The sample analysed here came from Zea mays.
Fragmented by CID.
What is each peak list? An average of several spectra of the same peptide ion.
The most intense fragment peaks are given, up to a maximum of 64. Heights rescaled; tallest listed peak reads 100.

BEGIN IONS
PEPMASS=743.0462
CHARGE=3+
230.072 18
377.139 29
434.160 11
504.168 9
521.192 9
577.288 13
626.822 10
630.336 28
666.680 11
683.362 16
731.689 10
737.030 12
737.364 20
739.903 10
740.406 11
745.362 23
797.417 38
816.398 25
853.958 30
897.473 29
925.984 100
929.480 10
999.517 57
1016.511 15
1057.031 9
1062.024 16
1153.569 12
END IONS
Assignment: NDFGSIDILVHSLAN[Deamidated]GPEVTK, almost certain
Modified residues: deamidation on N15
Molecular formula: C98H155N25O34
Calculated monoisotopic mass: 2226.1168 Da
Peak identities: 925.98 -> y18(2+), 999.52 -> y19(2+), 797.42 -> y15(2+), 853.96 -> y16(2+), 897.47 -> y17(2+), 377.14 -> b3, 630.34 -> y6, 816.40 -> y8, 745.36 -> y7, 737.36 -> precursor-17(3+), 230.07 -> b2, 683.36 -> y13(2+), 1016.51 -> y10, 577.29 -> y11(2+), 737.03 -> precursor-18(3+), 1153.57 -> y11, 434.16 -> b4, 740.41 -> y14(2+) isotope, 666.68 -> y19(3+), 739.90 -> y14(2+), 626.82 -> y12(2+), 929.48 -> y9, 521.19 -> b5, 504.17 -> b5-17, 1057.03 -> y20(2+)